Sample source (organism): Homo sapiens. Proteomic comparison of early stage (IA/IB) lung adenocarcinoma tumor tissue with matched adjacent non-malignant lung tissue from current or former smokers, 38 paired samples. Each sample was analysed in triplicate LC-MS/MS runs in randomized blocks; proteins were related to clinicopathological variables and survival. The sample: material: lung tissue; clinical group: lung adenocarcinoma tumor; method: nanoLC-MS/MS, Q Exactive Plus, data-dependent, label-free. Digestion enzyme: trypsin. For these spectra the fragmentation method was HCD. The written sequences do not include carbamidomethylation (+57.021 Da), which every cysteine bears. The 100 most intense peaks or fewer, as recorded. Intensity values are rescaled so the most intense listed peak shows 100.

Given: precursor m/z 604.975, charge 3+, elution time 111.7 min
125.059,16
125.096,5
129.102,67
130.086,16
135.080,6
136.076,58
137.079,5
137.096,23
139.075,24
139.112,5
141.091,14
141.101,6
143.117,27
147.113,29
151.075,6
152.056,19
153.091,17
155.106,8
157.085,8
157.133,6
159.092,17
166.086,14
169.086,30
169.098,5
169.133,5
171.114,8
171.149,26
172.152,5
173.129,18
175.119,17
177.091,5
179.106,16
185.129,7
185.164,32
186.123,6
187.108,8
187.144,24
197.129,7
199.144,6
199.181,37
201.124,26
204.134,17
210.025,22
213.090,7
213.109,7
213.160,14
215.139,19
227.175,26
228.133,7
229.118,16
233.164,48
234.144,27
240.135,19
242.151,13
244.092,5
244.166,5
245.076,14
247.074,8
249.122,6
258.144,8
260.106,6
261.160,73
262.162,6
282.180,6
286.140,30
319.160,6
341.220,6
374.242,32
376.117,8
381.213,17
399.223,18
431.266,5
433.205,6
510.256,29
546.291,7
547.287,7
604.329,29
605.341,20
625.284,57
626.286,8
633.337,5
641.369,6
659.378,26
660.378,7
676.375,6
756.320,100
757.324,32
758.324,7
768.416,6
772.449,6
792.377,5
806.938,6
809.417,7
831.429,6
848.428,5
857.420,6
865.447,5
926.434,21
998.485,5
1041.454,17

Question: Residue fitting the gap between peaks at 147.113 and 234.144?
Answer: The step is 87.031; serine (S) has residue mass 87.032 and matches it.

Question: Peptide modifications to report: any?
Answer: Nope.

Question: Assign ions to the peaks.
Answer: 147.113 = y1 | 234.144 = y2 | 381.213 = y3 | 510.256 = y4 | 625.284 = y5 | 756.320 = y6 | 926.434 = y8 | 1041.454 = y9 | 261.160 = b2 | 374.242 = b3 | 659.378 = b6 | 772.449 = b7 | 129.102 = y1-H2O | 130.086 = y1-NH3 | 641.369 = b6-H2O | 233.164 = a2 | 286.140 = LGD internal | 376.117 = MDE internal | 399.223 = ILGD internal | 262.162 = b2 isotope | 626.286 = y5 isotope | 660.378 = b6 isotope | 757.324 = y6 isotope | 758.324 = y6 2nd isotope

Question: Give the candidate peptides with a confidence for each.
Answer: FLILGDIDGLMDEFSK - 0.99

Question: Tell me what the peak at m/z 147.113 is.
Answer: Ion y1 is the peak at m/z 147.113: the last residue (K), charge 1+.

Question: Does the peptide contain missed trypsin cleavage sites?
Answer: No.